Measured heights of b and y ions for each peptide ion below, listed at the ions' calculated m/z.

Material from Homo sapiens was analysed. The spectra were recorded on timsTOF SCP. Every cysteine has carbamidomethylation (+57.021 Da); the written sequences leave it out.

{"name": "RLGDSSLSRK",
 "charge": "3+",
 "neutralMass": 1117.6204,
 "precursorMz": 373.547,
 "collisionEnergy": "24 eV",
 "peaks": [[252.169, 111, "y(4)²⁺"], [270.192, 217, "b(2)"], [295.685, 108, "y(5)²⁺"], [303.214, 156, "y(2)"], [327.214, 215, "b(3)"], [339.201, 116, "y(6)²⁺"], [390.246, 1000, "y(3)"], [425.225, 12, "y(8)²⁺"], [442.241, 713, "b(4)"], [486.765, 171, "b(9)²⁺"], [503.330, 542, "y(4)"], [529.273, 470, "b(5)"], [590.362, 182, "y(5)"], [616.305, 333, "b(6)"], [677.394, 154, "y(6)"], [729.389, 83, "b(7)"], [792.421, 65, "y(7)"], [816.421, 194, "b(8)"], [849.442, 76, "y(8)"], [962.527, 83, "y(9)"], [972.522, 13, "b(9)"]]}

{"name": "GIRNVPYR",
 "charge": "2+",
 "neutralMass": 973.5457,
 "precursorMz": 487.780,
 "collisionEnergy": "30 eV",
 "peaks": [[327.214, 222, "b(3)"], [338.182, 278, "y(2)"], [435.235, 728, "y(3)"], [441.257, 594, "b(4)"], [534.303, 256, "y(4)"], [540.325, 639, "b(5)"], [637.378, 256, "b(6)"], [648.346, 1000, "y(5)"], [800.441, 961, "b(7)"]]}

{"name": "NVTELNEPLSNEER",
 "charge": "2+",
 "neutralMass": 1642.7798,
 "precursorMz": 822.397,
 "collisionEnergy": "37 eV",
 "peaks": [[214.119, 476, "b(2)"], [304.162, 519, "y(2)"], [315.166, 876, "b(3)"], [433.204, 533, "y(3)"], [444.209, 829, "b(4)"], [547.247, 471, "y(4)"], [557.293, 990, "b(5)"], [634.279, 262, "y(5)"], [671.336, 486, "b(6)"], [800.378, 1000, "b(7)"], [844.416, 624, "y(7)"], [973.458, 452, "y(8)"], [1010.515, 376, "b(9)"], [1087.501, 471, "y(9)"], [1200.585, 252, "y(10)"], [1329.628, 343, "y(11)"], [1430.676, 243, "y(12)"]]}

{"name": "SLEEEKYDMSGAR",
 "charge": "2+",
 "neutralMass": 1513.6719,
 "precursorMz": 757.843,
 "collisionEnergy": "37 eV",
 "peaks": [[330.166, 416, "b(3)"], [390.210, 394, "y(4)"], [459.209, 741, "b(4)"], [521.250, 675, "y(5)"], [588.251, 482, "b(5)"], [636.277, 270, "y(6)"], [716.346, 383, "b(6)"], [799.340, 978, "y(7)"], [879.409, 142, "b(7)"], [927.435, 1000, "y(8)"], [994.436, 230, "b(8)"], [1056.478, 274, "y(9)"], [1125.477, 190, "b(9)"], [1185.521, 197, "y(10)"], [1212.509, 204, "b(10)"], [1314.563, 120, "y(11)"]]}

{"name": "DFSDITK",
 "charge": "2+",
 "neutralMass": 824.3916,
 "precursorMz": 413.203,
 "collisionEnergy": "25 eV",
 "peaks": [[248.160, 394, "y(2)"], [350.135, 466, "b(3)"], [361.245, 500, "y(3)"], [476.271, 976, "y(4)"], [563.304, 1000, "y(5)"], [710.372, 370, "y(6)"]]}

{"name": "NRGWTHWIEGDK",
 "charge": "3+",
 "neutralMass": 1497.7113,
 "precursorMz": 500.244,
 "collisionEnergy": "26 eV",
 "peaks": [[281.148, 799, "y(5)²⁺"], [376.683, 651, "b(6)²⁺"], [442.717, 497, "y(7)²⁺"], [448.204, 527, "y(4)"], [469.723, 674, "b(7)²⁺"], [514.252, 787, "b(4)"], [561.288, 592, "y(5)"], [590.786, 331, "b(9)²⁺"], [614.791, 1000, "y(10)²⁺"], [615.300, 290, "b(5)"], [676.810, 775, "b(11)²⁺"], [747.367, 296, "y(6)"], [752.359, 503, "b(6)"]]}